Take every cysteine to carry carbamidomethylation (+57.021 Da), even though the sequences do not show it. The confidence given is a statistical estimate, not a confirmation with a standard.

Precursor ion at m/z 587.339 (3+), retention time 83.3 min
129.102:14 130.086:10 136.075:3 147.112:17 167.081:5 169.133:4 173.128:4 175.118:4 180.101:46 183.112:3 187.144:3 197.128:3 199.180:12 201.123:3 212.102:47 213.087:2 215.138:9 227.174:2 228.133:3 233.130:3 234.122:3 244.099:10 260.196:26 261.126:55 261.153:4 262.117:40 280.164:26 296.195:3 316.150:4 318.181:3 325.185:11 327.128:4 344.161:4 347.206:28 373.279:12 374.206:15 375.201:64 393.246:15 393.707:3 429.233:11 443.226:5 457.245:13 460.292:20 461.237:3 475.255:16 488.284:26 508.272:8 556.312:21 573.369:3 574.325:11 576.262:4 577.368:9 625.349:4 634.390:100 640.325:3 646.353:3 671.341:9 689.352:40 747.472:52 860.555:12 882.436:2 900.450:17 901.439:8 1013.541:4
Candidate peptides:
1) LM(+15.99)ITVDPNLIGGFLIK [very strong, 99%]
Explained intensity: 74% | Cleavages seen: 12 of 15 | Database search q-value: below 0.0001 | Order not shown by the fragments: L1-M2, P7-N8, G12-F13
Peaks accounted for: y6 at 634.390, int. IGGF at 375.201, b2 at 261.126, y7 at 747.472, int. PN at 212.102, int. GGF at 262.117, b6 at 689.352, y2 at 260.196, b5-18 at 556.312, b8 at 900.450, y1 at 147.112, b4 at 475.255, b3 at 374.206, y1-18 at 129.102, b4-18 at 457.245, int. LI-28 at 199.180, y3 at 373.279, y8 at 860.555, int. PNL at 325.185, b5 at 574.325, int. ITVD at 429.233, y1-17 at 130.086, int. IT at 215.138, y5 at 577.368, b6-18 at 671.341, int. DPN at 327.128, b6-64 at 625.349, int. TV-28 at 173.128, int. TVD at 316.150, b2-64 at 197.128, int. GFL at 318.181, a2 at 233.130, y3^2 at 187.144, int. TV-18 at 183.112, int. NL at 228.133, int. TV at 201.123, b8-18 at 882.436, int. DP at 213.087, int. LI at 227.174

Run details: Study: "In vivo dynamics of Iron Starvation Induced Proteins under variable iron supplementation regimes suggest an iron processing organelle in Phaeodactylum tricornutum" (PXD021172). Species of origin: Phaeodactylum tricornutum. Recorded for this sample: material: cells. Enzyme used for proteolysis: trypsin. The data come from Q Exactive Plus.